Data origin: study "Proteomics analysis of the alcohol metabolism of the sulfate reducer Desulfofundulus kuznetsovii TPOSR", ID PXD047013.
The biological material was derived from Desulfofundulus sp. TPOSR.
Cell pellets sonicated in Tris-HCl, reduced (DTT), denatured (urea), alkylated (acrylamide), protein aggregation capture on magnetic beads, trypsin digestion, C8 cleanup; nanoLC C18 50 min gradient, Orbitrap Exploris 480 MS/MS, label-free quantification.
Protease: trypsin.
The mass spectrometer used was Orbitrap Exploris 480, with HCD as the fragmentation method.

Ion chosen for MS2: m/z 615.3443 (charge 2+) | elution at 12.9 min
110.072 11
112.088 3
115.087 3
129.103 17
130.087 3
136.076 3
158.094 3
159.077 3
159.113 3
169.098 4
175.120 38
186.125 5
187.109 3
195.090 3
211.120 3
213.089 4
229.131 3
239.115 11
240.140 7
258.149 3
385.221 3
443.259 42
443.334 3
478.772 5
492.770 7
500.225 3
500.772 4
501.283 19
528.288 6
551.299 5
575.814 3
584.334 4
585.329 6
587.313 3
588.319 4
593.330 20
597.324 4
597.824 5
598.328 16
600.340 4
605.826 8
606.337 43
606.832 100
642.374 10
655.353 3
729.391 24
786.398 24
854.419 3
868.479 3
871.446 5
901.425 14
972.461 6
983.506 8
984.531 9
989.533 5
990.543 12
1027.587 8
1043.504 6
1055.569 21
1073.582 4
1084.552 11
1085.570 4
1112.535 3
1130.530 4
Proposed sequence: KTDRSPWLAR (prob. 99%)
PTMs: none | Molecular formula: C54H88N18O15 | Monoisotopic mass: 1228.6677 Da | Error: +5.2 ppm | Matched intensity: 55% | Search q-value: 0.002 | Observed mass: 1228.674 Da | Order not shown by the fragments: P6-W7
What each peak is: 606.832 prec-17^2, 606.337 prec-18^2, 443.259 y7^2, 175.120 y1, 1055.569 b9, 501.283 b4, 1084.552 y9-17, 642.374 y5, 984.531 b8, 983.506 y8-17, 492.770 b8^2, 528.288 b9^2, 551.299 y9^2, 871.446 b7, 500.772 y8^2, 588.319 b5, 854.419 b7-17, 158.094 y1-17, 112.088 Imm-R-17, 229.131 y2-17, 868.479 y7-17